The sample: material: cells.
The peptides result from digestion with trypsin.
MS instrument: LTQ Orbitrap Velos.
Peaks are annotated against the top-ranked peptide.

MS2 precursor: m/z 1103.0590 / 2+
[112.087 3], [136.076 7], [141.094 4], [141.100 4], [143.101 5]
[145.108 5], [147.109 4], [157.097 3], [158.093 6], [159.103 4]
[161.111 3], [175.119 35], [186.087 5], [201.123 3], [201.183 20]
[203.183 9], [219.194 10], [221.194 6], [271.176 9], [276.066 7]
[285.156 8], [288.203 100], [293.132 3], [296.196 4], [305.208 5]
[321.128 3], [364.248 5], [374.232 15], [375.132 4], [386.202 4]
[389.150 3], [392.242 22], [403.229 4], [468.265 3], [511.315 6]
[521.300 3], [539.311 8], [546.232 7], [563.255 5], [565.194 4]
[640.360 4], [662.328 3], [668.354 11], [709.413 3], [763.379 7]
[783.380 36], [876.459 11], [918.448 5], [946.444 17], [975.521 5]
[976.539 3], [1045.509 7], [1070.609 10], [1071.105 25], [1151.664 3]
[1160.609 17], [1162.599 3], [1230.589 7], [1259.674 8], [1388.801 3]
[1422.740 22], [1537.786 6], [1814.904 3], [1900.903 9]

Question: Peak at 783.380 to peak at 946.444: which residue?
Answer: The spacing comes out at 163.064. That corresponds to tyrosine (Y), residue mass 163.063.

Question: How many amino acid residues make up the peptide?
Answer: The peptide has 16 residues.

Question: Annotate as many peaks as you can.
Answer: y1+ +R = 175.119 | y2+ +L = 288.203 | y3+ +D = 403.229 | y4+ +C[Carbamidomethyl] = 563.255 | y5+ +V = 662.328 | y6+ +T = 763.379 | y7+ +L = 876.459 | y8+ +V = 975.521 | y10+ +GQ = 1160.609 | y11+ +V = 1259.674 | y12+ +Y = 1422.740 | b1+ +[iTRAQ8plex]-S = 392.242 | b2+ +F = 539.311 | b3+ +E = 668.354 | b4+ +D = 783.380 | b5+ +Y = 946.444 | b6+ +V = 1045.509 | b8+ +GQ = 1230.589 | y1-NH3+ = 158.093 | y2-NH3+ = 271.176 | y3-NH3+ = 386.202 | y4-NH3+ = 546.232 | b2-H2O+ = 521.300 | b14-NH3+ = 1900.903 | a1+ = 364.248 | a2+ = 511.315 | a3+ = 640.360 | a5+ = 918.448 | internal-VG = 157.097 | internal-GQ = 186.087 | internal-TV = 201.123 | internal-C[Carbamidomethyl]D = 276.066 | internal-VGQ = 285.156 | internal-VC[Carbamidomethyl]D = 375.132 | internal-C[Carbamidomethyl]DL = 389.150 | Imm-R-NH3 = 112.087 | Imm-Y = 136.076

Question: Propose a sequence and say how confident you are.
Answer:
1) [iTRAQ8plex]-SFEDYVGQVLTVC[Carbamidomethyl]DLR (99%)

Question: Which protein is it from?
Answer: SET domain-containing protein (PHATRDRAFT_42606, B7FNW8), residues 543 to 558.

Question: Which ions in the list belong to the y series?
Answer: y1, y2, y3, y4, y5, y6, y7, y8, y10, y11 and y12.

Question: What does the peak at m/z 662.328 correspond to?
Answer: The peak at m/z 662.328 is the ion y5+, which here means the last 5 residues (VCDLR), charge 1+.

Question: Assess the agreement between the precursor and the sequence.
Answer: Calculation gives m/z 1103.0618, hence an error of -2.5 ppm.